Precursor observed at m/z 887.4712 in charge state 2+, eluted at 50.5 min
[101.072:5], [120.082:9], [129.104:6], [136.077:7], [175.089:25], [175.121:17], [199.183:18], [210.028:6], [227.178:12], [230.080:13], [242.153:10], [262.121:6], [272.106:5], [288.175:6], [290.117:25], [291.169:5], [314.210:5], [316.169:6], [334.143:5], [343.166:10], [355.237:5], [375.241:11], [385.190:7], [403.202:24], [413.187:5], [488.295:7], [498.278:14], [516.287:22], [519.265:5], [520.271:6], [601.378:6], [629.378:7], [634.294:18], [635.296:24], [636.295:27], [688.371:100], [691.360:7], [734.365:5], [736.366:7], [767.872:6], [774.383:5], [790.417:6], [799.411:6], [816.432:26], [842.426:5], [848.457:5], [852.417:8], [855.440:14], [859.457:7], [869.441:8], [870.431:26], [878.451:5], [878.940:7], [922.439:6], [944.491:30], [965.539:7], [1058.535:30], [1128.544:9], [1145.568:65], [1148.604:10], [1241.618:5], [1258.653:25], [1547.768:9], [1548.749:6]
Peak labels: 175.121 [y1], 375.241 [y3], 688.371 [y6], 816.432 [y7], 944.491 [y9], 1058.535 [y10], 1145.568 [y11], 1258.653 [y12], 1547.768 [y14], 774.383 [y14++], 227.178 [b2], 314.210 [b3], 516.287 [b4], 629.378 [b5], 799.411 [y7-NH3], 1128.544 [y11-NH3], 1241.618 [y12-NH3], 498.278 [b4-H2O], 199.183 [a2], 488.295 [a4], 601.378 [a5], 262.121 [int SW[Oxidation]-CO], 272.106 [int SW[Oxidation]-H2O], 288.175 [int W[Oxidation]L-CO], 290.117 [int SW[Oxidation]], 316.169 [int W[Oxidation]L], 385.190 [int LSW[Oxidation]-H2O], 403.202 [int LSW[Oxidation]], 101.072 [imm(Q)]
Best candidate: ILSW[Oxidation]LSNGAQPSETVR [90%]
PTMs: oxidation on W4
Chemical formula: C77H124N22O26
Error: +12.5 ppm
Measured neutral mass: 1772.928 Da
Residues whose order the peaks leave open: G8-A9, P11-E13, T14-V15

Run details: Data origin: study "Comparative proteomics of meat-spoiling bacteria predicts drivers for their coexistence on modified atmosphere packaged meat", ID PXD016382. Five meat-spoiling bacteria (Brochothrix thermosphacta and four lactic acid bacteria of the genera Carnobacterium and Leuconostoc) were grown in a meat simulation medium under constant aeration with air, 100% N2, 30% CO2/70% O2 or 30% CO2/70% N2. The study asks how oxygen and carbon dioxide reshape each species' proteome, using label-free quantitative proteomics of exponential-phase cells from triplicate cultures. Sample details: material: bacterial cells; medium: meat simulation medium; time: exponential growth phase. Enzyme: trypsin. Instrument: Q Exactive HF-X, HCD.